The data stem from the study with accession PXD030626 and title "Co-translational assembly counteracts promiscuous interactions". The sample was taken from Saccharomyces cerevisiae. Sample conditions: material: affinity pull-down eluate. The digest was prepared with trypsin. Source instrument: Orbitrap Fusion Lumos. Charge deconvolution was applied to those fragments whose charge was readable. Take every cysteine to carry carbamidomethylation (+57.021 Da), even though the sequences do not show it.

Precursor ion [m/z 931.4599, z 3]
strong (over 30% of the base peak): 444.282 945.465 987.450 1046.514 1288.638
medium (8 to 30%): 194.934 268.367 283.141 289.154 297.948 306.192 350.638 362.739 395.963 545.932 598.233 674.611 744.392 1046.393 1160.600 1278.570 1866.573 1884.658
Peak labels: 444.28 y4, 744.39 y7, 945.47 y9, 987.45 b9, 1046.51 y10, 1278.57 b11, 1288.64 y12
Likeliest peptide: DDPTGLQM[Oxidation]LYQLLELTSNGNEPSIK (0.90)
Share of listed intensity explained: 54%
Backbone bonds with an ion: 7 of 24
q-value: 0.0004
Source protein: Importin subunit beta-2 (KAP104, P38217)
Protein positions: 141-165
Order not fixed by the main ion series: D1-L9, Y10-Q11, E14-L15, S17-N18, G19-E21, P22-K25